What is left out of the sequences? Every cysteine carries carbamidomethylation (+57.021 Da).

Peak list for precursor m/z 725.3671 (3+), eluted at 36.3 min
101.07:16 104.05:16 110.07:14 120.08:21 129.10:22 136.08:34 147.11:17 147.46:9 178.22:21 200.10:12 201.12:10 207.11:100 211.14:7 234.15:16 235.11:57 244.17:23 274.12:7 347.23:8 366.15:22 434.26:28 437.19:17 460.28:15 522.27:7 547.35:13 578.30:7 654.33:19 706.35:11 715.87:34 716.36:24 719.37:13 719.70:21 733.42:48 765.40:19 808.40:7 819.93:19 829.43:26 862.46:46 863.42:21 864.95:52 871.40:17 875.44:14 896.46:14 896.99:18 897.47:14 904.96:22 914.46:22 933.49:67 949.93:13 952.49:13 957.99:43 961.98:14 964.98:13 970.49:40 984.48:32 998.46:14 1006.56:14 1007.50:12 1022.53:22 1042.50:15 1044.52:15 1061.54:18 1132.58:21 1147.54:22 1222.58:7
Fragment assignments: y1 = 147.11, y2 = 234.15, y3 = 347.23, y4 = 434.26, y5 = 547.35, y7 = 733.42, y8 = 862.46, y9 = 933.49, y10 = 1061.54, y11 = 1132.58, y15 2+ = 819.93, y17 2+ = 904.96, y18 2+ = 970.49, b2 = 235.11, b3 = 366.15, b4 = 437.19, b8 = 914.46, b9 = 1042.50, y1-H2O = 129.10, y10-NH3 = 1044.52, y10-H2O 2+ = 522.27, b8-H2O = 896.46, b18-H2O 2+ = 961.98, a2 = 207.11, parent-H2O 3+ = 719.37, parent-NH3 3+ = 719.70, QA internal = 200.10, IS internal = 201.12, immonium Q = 101.07, immonium M = 104.05, immonium F = 120.08, immonium Y = 136.08, b8-H2O isotope = 897.47
Proposed peptide: SFMAVKSYQAQAEGEISLSK
Chance of being right: 0.99
Elemental formula: C95H152N24O32S; Precursor error: +3.2 ppm; Explained intensity: 59%; Backbone bonds with an ion: 15 of 19; Residues the ladder does not order: S1-F2, K6-Y8, G14-E15

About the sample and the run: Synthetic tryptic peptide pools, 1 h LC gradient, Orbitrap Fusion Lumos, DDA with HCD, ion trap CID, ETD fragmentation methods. The sample: run type: standard; material: synthetic tryptic peptide pool. Fragmentation technique: HCD. Source: synthetic peptides.